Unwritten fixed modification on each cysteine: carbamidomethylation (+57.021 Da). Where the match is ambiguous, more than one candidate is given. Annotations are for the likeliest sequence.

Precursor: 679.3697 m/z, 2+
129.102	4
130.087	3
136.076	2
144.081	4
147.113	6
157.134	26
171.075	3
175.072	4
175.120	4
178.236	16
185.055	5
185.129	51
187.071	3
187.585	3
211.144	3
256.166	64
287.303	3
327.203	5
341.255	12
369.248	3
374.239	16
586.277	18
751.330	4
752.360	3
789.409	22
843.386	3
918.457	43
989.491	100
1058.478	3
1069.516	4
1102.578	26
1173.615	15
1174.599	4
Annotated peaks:
y1 +R 175.12
y7 989.49
y8 +L 1102.58
y9 +A 1173.62
b2 +LA 185.13
b3 +A 256.17
b4 +L 369.25
a2 157.13
a4 341.26
immonium Y 136.08
Likeliest peptide: LAALRTHYEQR
Confidence: favoured, 80%
Other possibilities: none of these, outside chance, 20%

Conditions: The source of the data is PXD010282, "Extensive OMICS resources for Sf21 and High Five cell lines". The study covers Spodoptera frugiperda and Trichoplusia ni. For digestion, trypsin was used. Charge deconvolution was applied to those fragments whose charge was readable.